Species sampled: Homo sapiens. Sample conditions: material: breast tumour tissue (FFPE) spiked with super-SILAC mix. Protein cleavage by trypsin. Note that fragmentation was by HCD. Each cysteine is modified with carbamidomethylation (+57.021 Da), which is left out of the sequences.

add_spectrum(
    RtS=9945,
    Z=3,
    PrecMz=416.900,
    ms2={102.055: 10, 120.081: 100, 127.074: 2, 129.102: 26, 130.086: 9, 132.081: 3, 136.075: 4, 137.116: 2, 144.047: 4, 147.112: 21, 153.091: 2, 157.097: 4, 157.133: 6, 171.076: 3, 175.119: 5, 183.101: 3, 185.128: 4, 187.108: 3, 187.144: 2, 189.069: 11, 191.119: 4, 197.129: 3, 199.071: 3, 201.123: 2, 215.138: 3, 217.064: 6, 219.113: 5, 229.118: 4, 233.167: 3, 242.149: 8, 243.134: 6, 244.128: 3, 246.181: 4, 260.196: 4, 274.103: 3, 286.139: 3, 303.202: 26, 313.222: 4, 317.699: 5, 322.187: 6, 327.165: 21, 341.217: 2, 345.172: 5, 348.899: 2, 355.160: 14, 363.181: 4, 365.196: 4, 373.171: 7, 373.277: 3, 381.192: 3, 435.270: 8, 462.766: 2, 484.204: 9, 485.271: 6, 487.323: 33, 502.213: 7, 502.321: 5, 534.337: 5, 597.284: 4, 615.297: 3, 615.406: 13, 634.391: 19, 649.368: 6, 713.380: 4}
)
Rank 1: ESGVELFAIGVK, probability 99%
Modified residues: none
Formula: C57H93N13O18
Share of listed intensity explained: 69%
Backbone bonds with an ion: 8 of 11
Protein match: Collagen alpha-1(XIV) chain (COL14A1, Q05707)
Location: 284-295
Taxon: Homo sapiens
Residues the ladder does not order: E1-G3, A8-I9
Ions assigned: [(102.055, "a1"), (120.081, "imm. F"), (129.102, "y1-H2O"), (130.086, "y1-NH3"), (147.112, "y1"), (157.097, "internal GV"), (157.133, "internal AI-CO"), (185.128, "internal AI"), (191.119, "internal FA-CO"), (199.071, "b2-H2O"), (201.123, "internal VE-CO"), (215.138, "internal EL-CO"), (219.113, "internal FA"), (229.118, "internal VE"), (242.149, "internal AIG"), (243.134, "internal EL"), (244.128, "internal SGV"), (246.181, "y2"), (274.103, "b3"), (286.139, "internal GVE"), (303.202, "y3"), (317.699, "y6^2"), (341.217, "internal AIGV"), (355.160, "b4-H2O"), (373.171, "b4"), (484.204, "b5-H2O"), (487.323, "y5"), (502.213, "b5"), (597.284, "b6-H2O"), (615.297, "b6"), (634.391, "y6")]